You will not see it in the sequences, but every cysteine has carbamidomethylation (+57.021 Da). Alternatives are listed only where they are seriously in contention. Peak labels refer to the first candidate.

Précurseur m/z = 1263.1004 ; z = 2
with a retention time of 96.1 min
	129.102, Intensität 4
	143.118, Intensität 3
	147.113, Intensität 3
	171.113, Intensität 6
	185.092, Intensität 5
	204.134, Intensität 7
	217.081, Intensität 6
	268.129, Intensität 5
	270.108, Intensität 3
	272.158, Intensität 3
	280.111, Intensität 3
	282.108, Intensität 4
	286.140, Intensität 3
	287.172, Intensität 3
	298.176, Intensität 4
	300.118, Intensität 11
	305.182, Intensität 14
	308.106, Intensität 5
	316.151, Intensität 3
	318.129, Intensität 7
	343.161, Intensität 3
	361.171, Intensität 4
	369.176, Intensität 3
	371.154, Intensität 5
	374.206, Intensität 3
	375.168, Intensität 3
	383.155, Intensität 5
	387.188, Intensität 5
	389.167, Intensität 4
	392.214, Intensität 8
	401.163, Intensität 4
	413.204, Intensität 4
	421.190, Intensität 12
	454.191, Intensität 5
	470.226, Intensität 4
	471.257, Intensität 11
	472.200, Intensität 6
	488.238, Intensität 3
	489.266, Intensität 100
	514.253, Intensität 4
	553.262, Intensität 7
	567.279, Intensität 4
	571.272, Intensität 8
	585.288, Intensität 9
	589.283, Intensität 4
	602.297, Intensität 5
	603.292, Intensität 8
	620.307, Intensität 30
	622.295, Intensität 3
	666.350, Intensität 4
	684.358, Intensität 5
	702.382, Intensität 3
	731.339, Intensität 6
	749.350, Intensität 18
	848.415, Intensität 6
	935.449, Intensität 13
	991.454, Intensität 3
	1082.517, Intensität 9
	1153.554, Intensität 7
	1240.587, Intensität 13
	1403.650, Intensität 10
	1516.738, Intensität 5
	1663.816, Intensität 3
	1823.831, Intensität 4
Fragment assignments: y1 +K = 147.113; y2 +G = 204.134; y3 +T = 305.182; y4 +S = 392.214; y5 +P = 489.266; y6 +M = 620.307; y7 +E = 749.350; y8 +V = 848.415; y9 +S = 935.449; y10 +F = 1082.517; y11 +A = 1153.554; y12 +S = 1240.587; y13 +Y = 1403.650; y14 +L = 1516.738; y15 +F = 1663.816; y16 +C = 1823.831; b2 +VA = 171.113; b3 +T = 272.158; b4 +D = 387.188; b5 +T = 488.238; b6 +T = 589.283; y1-H2O = 129.102; y3-H2O = 287.172; y4-H2O = 374.206; y5-H2O = 471.257; y6-H2O = 602.297; y7-H2O = 731.339; b4-H2O = 369.176; b5-H2O = 470.226; b6-H2O = 571.272; b7-H2O = 684.358; b9-H2O = 991.454; a2 = 143.118; internal-PS = 185.092; internal-TD = 217.081; internal-PST-H2O = 268.129; internal-CF-CO = 280.111; internal-PST = 286.140; internal-TDT-H2O = 300.118; internal-CF = 308.106; internal-SVE = 316.151; internal-TDT = 318.129; internal-PSTG = 343.161; internal-TLC = 375.168; internal-ATDT = 389.167; internal-LCF = 421.190
Candidates:
1) VATDTTLCFLYSAFSVEMPSTGK: confident, 99%
Modifications: only the fixed ones; Chemical formula: C112H173N25O37S2; Theoretical neutral mass: 2524.1866 Da; Error: -0.1 ppm; Bond coverage: 21 of 22; From protein: Protein-glutamine gamma-glutamyltransferase 4 (Tgm4, Q8BZH1); Protein positions: 562-584; Organism: Mus musculus; Order not shown by the fragments: V1-A2

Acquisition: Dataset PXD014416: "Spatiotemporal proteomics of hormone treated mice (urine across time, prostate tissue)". In terms of species, the sample is from Mus musculus. The sample: material: prostate; treatment: untreated; time: 8 weeks. For digestion, trypsin was used. Acquired on Q Exactive with HCD.